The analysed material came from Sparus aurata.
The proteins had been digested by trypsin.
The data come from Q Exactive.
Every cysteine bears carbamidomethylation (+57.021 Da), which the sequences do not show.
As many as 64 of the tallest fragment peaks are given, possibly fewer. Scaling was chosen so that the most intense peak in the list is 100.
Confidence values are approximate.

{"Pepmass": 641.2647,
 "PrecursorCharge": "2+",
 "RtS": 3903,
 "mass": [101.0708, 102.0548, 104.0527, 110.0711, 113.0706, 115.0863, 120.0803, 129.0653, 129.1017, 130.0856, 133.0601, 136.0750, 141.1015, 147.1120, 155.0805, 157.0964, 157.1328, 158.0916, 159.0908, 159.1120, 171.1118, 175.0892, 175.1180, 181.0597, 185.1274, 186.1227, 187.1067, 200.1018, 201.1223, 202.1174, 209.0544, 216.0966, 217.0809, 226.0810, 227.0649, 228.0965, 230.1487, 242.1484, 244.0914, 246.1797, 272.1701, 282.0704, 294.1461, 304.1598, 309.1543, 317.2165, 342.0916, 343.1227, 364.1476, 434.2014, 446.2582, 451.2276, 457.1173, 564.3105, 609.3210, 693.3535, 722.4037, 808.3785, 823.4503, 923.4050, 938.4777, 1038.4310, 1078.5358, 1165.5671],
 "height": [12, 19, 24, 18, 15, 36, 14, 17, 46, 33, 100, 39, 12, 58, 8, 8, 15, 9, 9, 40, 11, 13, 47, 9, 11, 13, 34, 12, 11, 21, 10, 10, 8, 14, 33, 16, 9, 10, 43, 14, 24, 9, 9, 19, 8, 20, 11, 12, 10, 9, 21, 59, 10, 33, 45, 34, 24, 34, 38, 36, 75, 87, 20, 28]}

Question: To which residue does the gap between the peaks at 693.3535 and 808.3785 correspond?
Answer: The observed gap, 115.0250, agrees with the residue mass of aspartate (D), 115.0269.

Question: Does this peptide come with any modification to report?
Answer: Nope.

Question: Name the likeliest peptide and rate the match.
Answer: DQDDDEIFER
Certainty: confident

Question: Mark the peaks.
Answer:
imm(Q)	101.07
imm(E)	102.05
imm(F)	120.08
y1-NH3	158.09
y1	175.12
a2	216.10
b2-H2O	226.08
b2-NH3	227.06
b2	244.09
y2	304.16
b3-NH3	342.09
y3-NH3	434.20
y3	451.23
b4-NH3	457.12
y4	564.31
y5	693.35
y6	808.38
y7	923.41
y8	1038.43

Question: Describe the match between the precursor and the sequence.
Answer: We calculate m/z 641.2651, so the error is -0.7 ppm.

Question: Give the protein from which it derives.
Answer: Eukaryotic translation initiation factor 4 gamma, 1a (EIF4G1, A0A671UT41), residues 982 to 991.

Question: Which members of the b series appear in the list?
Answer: b2.

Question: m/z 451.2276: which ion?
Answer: That peak, m/z 451.2276, is y3: the last 3 residues (FER), charge 1+.